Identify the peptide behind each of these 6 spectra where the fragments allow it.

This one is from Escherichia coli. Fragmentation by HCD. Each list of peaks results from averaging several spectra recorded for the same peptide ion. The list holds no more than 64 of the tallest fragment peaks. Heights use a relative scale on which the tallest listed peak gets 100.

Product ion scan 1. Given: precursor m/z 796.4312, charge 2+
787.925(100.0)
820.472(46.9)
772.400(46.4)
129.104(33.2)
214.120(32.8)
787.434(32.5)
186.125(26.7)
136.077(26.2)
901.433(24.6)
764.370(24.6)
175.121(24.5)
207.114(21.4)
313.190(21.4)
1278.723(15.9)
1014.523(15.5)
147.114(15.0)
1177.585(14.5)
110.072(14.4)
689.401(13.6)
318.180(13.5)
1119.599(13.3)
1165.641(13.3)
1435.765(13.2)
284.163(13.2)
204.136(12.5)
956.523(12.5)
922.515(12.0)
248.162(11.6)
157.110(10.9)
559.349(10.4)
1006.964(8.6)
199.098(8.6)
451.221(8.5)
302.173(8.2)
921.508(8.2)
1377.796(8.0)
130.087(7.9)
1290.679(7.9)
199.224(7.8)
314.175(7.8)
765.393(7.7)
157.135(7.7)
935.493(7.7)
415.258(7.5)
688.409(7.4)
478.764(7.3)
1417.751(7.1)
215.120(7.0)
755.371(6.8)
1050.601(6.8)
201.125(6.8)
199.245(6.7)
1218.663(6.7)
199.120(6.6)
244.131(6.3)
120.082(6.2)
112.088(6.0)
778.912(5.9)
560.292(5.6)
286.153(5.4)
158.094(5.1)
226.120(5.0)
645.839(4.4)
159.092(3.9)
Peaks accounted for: y1 (175.12); y8 (820.47); y9 (935.49); y15 (1435.77); b8 (772.40); b10 (956.52); b10++ (478.76); b11++ (560.29); b12 (1218.66); b15 (1417.75); y1-H2O (157.11); y1-NH3 (158.09); y3-NH3 (286.15); b8-NH3 (755.37); p-H2O++ (787.43); p-NH3++ (787.93); imm(R-NH3) (112.09); imm(Y) (136.08)
Likeliest peptide: RTGSAALDLAYVAAGR (confidence 0.90)

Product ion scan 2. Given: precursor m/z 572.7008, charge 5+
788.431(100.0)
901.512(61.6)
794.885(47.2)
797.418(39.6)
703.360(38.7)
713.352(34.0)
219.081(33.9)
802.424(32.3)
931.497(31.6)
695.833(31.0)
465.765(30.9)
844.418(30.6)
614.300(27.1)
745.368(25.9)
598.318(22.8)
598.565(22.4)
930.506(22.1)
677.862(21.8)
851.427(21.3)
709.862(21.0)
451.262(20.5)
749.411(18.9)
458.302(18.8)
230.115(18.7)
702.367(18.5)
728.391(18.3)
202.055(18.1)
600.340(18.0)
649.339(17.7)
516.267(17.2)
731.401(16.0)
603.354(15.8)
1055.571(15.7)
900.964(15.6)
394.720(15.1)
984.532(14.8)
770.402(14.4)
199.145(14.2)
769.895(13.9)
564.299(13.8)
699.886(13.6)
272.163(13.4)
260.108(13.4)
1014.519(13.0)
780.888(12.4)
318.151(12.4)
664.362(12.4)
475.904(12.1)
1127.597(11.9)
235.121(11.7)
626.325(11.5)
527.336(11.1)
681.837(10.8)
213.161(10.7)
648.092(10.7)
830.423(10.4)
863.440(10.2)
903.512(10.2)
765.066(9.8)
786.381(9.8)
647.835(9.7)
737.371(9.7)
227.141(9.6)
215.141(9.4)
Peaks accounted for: y5 (603.35); y7 (788.43); y7++ (394.72); y8 (901.51); y8++ (451.26); y19+++ (765.07); y20+++ (797.42); b3 (272.16)
Likeliest peptide: SALPTPHEIRNHLDDYVIGQEQAKK (confidence 0.90)

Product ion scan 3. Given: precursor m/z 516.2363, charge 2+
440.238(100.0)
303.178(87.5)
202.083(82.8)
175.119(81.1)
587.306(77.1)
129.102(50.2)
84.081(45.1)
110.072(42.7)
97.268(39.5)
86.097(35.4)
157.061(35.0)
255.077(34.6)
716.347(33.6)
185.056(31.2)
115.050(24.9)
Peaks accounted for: y1 (175.12); y2 (303.18); y3 (440.24); y4 (587.31); y5 (716.35); b2 (202.08); b2-NH3 (185.06); imm(H) (110.07)
Likeliest peptide: SNNEFHQR (confidence 0.99)

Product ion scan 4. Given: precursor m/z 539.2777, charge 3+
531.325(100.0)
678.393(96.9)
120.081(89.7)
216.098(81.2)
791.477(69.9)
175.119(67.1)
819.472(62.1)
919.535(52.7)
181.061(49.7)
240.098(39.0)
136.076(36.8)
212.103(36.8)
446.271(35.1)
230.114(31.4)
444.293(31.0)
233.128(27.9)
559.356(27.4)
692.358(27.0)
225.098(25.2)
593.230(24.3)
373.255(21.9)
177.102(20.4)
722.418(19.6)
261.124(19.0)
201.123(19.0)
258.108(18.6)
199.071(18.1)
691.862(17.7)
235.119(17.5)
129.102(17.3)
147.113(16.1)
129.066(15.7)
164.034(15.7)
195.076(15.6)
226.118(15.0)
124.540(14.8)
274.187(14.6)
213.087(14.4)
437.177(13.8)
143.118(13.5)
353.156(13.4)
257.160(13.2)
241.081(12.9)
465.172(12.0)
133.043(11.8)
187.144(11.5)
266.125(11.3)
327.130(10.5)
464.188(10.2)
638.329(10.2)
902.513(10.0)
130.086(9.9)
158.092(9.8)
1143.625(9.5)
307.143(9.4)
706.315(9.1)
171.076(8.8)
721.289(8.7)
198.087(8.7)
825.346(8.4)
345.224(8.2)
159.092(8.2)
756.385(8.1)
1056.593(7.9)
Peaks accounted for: y1 (175.12); y2 (274.19); y3 (373.26); y4 (444.29); y5 (531.33); y6 (678.39); y7 (791.48); y8 (919.54); y9 (1056.59); y10 (1143.63); b2 (216.10); b7 (825.35); y1-NH3 (158.09); y2-NH3 (257.16); y8-NH3 (902.51); y12-H2O++ (691.86); y12-NH3++ (692.36); y13-NH3++ (756.39); b2-H2O (198.09); b2-NH3 (199.07); b3-NH3 (327.13); int. SH (225.10); int. QE-CO (230.11); int. QE-H2O (240.10); int. QE (258.11); int. HQ (266.13); int. SHQ (353.16); imm(F) (120.08)
Likeliest peptide: SQQESHQLFSAVVR (confidence 0.99)

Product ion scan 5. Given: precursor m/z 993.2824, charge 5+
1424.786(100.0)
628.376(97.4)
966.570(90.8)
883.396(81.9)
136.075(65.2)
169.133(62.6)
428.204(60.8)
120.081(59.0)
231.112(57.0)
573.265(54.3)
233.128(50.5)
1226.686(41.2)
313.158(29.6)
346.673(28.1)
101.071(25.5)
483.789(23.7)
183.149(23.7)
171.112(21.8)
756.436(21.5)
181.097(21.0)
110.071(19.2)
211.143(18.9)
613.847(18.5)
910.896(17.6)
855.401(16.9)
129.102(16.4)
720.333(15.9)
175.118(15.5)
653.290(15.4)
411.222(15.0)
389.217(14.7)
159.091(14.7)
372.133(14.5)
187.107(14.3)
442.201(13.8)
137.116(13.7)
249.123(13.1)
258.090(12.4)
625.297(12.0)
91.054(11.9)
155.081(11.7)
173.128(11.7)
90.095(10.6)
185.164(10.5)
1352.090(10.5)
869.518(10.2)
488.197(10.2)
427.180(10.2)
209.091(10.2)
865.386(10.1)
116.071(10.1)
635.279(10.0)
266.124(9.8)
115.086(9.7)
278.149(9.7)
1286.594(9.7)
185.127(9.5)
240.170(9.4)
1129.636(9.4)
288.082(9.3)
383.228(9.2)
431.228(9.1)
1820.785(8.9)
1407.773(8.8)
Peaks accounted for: y1 (175.12); y6 (628.38); y7 (756.44); y8 (869.52); y9 (966.57); y9++ (483.79); y10 (1129.64); y11 (1226.69); y11++ (613.85); y13 (1424.79); int. DGD (288.08); int. PVDV (411.22); int. DPVD (427.18); imm(Q) (101.07); imm(H) (110.07); imm(F) (120.08); imm(Y) (136.08)
Likeliest peptide: RFMSTAM(+15.99)FYPCN(+0.98)YGYIN(+0.98)HTLSLDGDPVDVLVPTPYPLQPGSVIR (confidence 0.50); RFM(+15.99)STAMFYPCN(+0.98)YGYIN(+0.98)HTLSLDGDPVDVLVPTPYPLQPGSVIR (confidence 0.10)
These differ only in where the modification sits.

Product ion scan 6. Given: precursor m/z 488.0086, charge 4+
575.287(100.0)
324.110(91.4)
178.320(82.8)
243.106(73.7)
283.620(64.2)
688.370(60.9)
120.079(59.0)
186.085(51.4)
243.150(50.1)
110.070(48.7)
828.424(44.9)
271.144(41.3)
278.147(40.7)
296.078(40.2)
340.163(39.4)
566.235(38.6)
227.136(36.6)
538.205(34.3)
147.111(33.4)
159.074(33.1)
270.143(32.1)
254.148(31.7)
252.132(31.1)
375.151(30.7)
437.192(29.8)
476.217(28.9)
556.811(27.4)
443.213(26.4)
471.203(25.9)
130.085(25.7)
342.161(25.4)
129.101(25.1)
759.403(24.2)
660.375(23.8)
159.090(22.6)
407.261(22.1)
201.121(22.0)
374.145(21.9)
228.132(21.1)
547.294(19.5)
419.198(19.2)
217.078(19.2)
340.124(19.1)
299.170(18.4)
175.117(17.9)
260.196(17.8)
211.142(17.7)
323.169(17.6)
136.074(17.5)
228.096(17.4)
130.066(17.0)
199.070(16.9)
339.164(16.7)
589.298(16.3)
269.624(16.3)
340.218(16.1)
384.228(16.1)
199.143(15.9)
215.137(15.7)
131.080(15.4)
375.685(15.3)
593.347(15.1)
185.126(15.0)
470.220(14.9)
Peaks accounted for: y1 (147.11); b3 (419.20); b4 (476.22); b5 (575.29); b6 (688.37); b7 (759.40); y1-H2O (129.10); y1-NH3 (130.09); a5 (547.29); a6 (660.38); imm(F) (120.08); imm(Y) (136.07)
Likeliest peptide: RFDGVLANELADPQLYK (confidence 0.90)